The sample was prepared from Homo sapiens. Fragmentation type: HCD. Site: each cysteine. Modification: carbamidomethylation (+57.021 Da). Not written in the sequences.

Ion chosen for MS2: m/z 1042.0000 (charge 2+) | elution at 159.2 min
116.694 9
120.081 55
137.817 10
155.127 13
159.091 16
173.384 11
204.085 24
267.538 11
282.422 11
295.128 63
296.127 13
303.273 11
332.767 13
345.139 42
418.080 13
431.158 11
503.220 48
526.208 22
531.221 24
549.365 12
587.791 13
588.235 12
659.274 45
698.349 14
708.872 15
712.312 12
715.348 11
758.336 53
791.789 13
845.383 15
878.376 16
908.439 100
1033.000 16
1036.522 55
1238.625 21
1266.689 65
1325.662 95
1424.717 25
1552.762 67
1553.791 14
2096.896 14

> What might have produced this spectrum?
1. ASDAWGAVSTTKPVSVSGSFE (99%)

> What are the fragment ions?
908.439 → y9+
1325.662 → y13+
1552.762 → y16+
295.128 → y2+
120.081 → imm F
1036.522 → y10+
758.336 → b8+
503.220 → a5+
659.274 → b7+
345.139 → b4+
1424.717 → y14+
531.221 → b5+
526.208 → y5+
1238.625 → y12+
1033.000 → precursor-H2O++
159.091 → imm W
845.383 → b9+
712.312 → y7+
588.235 → b6+

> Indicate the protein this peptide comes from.
Epsin-2 (EPN2, O95208), residues 425 to 445.